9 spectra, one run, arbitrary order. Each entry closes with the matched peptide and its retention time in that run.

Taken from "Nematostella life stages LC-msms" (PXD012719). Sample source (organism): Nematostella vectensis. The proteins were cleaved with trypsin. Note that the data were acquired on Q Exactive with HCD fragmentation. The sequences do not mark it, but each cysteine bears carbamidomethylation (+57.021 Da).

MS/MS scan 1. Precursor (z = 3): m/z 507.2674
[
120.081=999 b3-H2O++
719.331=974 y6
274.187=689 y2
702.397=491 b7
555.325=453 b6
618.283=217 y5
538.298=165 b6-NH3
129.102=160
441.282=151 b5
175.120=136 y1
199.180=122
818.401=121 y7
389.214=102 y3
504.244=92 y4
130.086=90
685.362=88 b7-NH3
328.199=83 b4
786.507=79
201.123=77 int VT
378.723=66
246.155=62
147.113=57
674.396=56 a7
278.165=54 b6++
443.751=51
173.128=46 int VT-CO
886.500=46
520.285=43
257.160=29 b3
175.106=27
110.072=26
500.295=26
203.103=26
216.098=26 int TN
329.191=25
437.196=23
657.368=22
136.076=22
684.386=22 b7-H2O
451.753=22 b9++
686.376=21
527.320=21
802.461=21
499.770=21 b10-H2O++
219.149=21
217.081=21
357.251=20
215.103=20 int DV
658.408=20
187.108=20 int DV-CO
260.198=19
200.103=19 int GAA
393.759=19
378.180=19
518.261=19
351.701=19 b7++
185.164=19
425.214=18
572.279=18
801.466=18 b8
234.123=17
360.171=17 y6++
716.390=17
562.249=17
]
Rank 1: KGAAINFVTNDDVR (prob. 99%)
tR = 59.1 min

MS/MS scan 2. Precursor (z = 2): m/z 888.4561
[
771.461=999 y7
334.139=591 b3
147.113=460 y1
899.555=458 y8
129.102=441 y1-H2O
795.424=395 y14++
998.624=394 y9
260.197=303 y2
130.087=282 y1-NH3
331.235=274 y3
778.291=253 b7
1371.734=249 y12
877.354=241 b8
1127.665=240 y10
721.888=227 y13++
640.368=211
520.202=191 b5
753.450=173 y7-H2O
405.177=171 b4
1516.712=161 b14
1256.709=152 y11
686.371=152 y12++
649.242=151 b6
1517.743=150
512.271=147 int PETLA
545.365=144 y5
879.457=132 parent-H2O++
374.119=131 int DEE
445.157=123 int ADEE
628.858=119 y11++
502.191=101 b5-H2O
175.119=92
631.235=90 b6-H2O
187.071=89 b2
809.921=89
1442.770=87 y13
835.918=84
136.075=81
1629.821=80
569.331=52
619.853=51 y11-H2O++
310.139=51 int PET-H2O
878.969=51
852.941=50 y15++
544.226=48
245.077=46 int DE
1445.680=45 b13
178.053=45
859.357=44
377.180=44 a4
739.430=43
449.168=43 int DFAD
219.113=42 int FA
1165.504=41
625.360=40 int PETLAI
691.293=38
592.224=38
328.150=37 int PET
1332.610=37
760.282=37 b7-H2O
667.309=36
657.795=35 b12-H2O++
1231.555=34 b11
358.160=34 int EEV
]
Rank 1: ADFADEEVKPETLAIK (prob. 99%)
tR = 78.4 min

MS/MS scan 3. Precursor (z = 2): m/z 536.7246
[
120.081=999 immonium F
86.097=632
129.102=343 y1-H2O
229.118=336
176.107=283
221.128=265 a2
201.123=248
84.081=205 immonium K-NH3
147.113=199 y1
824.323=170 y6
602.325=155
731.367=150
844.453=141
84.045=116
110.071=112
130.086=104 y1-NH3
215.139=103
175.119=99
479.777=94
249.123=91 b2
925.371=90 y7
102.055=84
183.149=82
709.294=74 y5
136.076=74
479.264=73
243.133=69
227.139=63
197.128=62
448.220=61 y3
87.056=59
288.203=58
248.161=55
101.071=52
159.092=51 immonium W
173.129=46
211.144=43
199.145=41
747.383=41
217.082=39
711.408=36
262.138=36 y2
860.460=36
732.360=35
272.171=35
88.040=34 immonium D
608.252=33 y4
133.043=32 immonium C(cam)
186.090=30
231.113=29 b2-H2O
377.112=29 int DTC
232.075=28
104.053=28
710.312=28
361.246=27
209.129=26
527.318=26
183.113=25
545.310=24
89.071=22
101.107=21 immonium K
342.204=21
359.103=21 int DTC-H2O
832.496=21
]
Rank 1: FTDTCWDK (prob. 99%)
tR = 57.5 min

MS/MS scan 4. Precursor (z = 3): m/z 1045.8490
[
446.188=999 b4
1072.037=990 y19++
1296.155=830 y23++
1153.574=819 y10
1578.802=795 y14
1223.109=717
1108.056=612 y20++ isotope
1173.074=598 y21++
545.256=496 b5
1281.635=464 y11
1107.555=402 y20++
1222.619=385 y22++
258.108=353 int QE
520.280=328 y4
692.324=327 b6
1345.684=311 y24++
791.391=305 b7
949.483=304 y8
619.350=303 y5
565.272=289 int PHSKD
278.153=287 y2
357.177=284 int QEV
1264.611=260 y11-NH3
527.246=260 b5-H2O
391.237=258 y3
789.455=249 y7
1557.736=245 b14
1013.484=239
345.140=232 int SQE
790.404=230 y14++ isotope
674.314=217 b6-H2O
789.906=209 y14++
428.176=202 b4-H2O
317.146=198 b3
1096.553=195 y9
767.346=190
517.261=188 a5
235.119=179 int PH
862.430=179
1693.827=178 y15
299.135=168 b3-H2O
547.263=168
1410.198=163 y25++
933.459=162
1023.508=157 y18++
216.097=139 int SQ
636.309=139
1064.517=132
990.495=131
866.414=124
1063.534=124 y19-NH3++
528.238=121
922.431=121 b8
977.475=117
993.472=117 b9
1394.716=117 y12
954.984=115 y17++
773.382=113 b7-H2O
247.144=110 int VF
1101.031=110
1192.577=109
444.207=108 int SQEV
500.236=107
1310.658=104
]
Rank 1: TSQEVFVMAPHSKDPSIQGFCGIVEIMK (prob. 99%)
tR = 110.4 min

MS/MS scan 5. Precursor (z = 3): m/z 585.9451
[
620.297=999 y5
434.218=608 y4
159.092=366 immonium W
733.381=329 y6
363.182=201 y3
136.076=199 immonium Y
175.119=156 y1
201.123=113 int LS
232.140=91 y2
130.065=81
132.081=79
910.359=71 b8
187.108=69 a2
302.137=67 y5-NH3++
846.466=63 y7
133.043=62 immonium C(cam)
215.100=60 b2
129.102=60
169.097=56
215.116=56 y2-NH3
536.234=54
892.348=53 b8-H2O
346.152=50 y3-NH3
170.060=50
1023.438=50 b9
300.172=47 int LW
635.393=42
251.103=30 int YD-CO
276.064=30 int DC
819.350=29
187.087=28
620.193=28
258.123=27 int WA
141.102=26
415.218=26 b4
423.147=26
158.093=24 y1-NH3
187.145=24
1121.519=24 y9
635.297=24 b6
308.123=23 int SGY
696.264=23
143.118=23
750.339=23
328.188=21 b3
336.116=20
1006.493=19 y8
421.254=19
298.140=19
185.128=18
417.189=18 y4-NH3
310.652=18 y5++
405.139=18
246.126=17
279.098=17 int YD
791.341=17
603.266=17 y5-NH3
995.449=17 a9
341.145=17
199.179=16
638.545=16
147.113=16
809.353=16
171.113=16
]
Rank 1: VDLSGYDCLLWAMGR (prob. 99%)
tR = 135.6 min

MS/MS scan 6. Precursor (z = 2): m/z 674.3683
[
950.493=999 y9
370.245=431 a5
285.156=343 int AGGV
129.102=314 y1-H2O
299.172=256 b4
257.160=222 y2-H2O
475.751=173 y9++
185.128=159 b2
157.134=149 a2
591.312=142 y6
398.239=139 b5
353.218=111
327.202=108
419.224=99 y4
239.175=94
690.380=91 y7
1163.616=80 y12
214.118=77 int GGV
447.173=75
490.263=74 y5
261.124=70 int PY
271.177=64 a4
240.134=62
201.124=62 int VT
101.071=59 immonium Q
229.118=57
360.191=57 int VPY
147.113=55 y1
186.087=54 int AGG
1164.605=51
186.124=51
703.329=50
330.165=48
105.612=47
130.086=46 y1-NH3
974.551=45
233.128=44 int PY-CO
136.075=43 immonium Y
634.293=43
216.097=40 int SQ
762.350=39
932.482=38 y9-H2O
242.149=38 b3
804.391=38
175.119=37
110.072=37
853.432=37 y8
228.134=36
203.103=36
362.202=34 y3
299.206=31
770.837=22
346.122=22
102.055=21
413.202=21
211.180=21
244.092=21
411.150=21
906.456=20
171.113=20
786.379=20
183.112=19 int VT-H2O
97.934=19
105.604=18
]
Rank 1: LAGGVPYVTAGSQK (prob. 99%)
tR = 64.1 min

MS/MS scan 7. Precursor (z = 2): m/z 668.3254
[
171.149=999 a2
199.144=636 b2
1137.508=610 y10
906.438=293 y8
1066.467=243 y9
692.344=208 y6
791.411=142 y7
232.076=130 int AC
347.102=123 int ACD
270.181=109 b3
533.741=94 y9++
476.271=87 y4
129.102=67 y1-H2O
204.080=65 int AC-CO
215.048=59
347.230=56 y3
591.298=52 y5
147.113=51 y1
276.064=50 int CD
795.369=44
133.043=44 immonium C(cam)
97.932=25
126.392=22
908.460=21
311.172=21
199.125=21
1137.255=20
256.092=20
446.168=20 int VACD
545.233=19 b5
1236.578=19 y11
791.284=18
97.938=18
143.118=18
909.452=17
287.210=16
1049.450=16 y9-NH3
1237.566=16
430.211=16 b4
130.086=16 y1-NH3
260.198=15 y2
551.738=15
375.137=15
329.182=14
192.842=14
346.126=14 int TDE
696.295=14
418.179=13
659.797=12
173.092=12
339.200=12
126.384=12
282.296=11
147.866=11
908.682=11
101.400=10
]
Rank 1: VVACDVTDESLK (prob. 99%)
tR = 58.3 min

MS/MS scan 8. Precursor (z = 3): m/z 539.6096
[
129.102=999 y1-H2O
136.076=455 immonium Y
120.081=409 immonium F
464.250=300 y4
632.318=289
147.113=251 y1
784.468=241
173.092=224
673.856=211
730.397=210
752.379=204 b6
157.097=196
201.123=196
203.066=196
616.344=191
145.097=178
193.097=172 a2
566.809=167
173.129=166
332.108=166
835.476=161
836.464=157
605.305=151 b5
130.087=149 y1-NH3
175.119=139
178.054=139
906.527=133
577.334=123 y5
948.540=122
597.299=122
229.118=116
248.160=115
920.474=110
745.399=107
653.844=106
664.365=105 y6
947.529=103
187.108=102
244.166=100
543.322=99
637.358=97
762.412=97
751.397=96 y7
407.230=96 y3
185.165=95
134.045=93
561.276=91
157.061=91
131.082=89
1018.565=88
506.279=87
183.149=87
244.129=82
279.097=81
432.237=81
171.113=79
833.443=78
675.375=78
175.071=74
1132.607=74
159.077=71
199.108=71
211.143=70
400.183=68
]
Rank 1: GYRVEFNSSIGPYK (prob. 99%)
Probable second peptide in the scan: TPLLCISASGSDKLR, charge 3, m/z 539.96; its peaks: 175.119 -> y1, 199.108 -> b2, 675.375 -> y6, 762.412 -> y7, 833.443 -> y8, 920.474 -> y9
tR = 71.8 min

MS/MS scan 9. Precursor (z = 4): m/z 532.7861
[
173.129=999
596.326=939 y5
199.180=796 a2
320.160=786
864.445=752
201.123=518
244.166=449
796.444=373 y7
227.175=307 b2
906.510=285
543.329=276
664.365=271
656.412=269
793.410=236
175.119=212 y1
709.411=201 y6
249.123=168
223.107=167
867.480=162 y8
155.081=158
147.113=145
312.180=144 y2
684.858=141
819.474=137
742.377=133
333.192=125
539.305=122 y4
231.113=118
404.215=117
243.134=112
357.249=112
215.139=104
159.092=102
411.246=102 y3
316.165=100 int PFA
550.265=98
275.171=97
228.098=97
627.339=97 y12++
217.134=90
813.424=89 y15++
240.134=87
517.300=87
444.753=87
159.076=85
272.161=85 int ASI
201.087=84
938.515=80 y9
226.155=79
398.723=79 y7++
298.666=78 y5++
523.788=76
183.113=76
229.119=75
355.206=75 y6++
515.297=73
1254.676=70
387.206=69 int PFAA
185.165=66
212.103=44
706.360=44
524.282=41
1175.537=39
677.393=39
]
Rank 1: LLEFDEKPFAAASIGQVHR (prob. 99%)
tR = 88.4 min